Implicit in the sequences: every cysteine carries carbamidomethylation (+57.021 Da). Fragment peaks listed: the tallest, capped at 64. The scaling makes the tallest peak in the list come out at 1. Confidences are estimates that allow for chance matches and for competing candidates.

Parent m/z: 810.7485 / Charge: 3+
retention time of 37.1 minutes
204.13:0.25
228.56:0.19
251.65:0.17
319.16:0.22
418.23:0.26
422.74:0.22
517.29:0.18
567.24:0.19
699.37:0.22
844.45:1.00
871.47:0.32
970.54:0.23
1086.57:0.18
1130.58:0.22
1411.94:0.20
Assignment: GRTEGVVTAVDNTTGQPMVVVDGK
Conf.: fairly confident, 90%
Could also be: none found
Elemental formula: C101H172N30O37S
Monoisotopic mass: 2429.2220 Da
Precursor mass error: +0.7 ppm
Backbone bonds with an ion: 9 of 23
Neutral mass: 2429.224 Da
Annotated peaks:
204.13  y2+
319.16  y3+
418.23  y4+
422.74  y8++
517.29  y5+
699.37  b7+
844.45  y8+
871.47  b9+
970.54  b10+
1130.58  y11+

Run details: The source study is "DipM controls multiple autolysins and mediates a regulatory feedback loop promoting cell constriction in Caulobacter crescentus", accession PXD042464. Sample organism: Caulobacter vibrioides. Experimental condition: strain: NA1000 derivative; material: cells; extract: anti-FLAG co-immunoprecipitation after formaldehyde crosslinking. The protein sample was treated with trypsin for digestion. The instrument in this experiment was Q Exactive Plus; ions were fragmented by HCD.